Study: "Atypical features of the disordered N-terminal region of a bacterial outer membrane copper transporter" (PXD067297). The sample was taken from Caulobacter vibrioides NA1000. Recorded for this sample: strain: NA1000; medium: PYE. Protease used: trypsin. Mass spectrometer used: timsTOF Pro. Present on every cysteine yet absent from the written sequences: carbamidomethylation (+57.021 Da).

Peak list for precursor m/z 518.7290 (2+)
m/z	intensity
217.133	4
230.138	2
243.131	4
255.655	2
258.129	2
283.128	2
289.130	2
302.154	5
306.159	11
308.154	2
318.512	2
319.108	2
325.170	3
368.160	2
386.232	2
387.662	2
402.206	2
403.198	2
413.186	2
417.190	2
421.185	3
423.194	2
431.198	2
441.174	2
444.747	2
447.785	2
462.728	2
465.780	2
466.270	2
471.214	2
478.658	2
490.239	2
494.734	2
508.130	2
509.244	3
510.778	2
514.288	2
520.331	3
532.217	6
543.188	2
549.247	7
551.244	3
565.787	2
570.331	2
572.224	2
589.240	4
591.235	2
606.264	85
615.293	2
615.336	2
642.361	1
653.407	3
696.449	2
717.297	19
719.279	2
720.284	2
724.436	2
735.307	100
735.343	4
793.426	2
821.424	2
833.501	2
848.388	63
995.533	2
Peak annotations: y2-NH3 (289.130) | b3 (302.154) | y2 (306.159) | y6++ (368.160) | a4 (403.198) | b4-H2O (413.186) | y3 (421.185) | b4 (431.198) | y4-NH3 (532.217) | y4 (549.247) | y5-NH3 (589.240) | y5 (606.264) | y6-H2O (717.297) | y6 (735.307) | y7 (848.388)
Ranked matches:
#1 GMIQ[Deamidated]GQDMR, 99%
Modified residues: deamidation on Q4 | Chemical formula: C40H69N13O15S2 | Mass error: -4.1 ppm | Share of listed intensity explained: 76% | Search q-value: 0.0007 | Protein match: Elongation factor G (fusA, B8H414) | Protein positions: 629-637 | Taxon: Caulobacter vibrioides